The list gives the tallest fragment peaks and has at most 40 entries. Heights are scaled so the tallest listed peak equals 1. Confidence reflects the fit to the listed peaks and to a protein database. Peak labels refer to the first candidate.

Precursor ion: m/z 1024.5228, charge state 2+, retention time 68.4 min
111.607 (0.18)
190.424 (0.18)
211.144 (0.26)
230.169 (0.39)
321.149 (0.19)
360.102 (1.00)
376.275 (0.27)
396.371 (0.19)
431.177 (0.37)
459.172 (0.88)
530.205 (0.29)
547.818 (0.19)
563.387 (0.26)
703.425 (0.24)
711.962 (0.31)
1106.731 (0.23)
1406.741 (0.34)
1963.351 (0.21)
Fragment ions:
376.275: y1
703.425: y5
360.102: b3
459.172: b4
530.205: b5
431.177: a4
211.144: int. LP
230.169: whole tag
Putative IDs:
1) (+42.01)-SDDVALPLEFTDAAANK(+229.16) [90%]
Calculated mass: 2047.0313 Da
Explained intensity: 62%
Backbone bonds with an ion: 5 of 16
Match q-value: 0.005

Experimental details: Protease used: trypsin.